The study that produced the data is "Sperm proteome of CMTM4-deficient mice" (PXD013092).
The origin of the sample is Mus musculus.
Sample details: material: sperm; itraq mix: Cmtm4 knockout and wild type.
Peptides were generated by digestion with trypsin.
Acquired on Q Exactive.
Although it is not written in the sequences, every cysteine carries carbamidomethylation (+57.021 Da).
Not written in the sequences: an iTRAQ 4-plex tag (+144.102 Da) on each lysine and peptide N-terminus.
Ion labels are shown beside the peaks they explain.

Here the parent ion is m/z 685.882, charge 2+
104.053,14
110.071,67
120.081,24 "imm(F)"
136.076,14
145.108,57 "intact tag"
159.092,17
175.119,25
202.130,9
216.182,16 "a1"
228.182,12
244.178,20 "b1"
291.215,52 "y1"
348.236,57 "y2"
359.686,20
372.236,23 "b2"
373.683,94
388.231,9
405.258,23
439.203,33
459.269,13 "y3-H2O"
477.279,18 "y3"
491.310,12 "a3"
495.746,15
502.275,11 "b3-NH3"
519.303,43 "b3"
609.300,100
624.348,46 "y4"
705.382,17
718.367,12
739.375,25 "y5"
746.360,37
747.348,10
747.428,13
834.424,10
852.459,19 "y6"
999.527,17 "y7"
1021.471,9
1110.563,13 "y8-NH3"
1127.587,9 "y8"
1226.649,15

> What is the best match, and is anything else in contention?
VQFLDFEGK
How sure: secure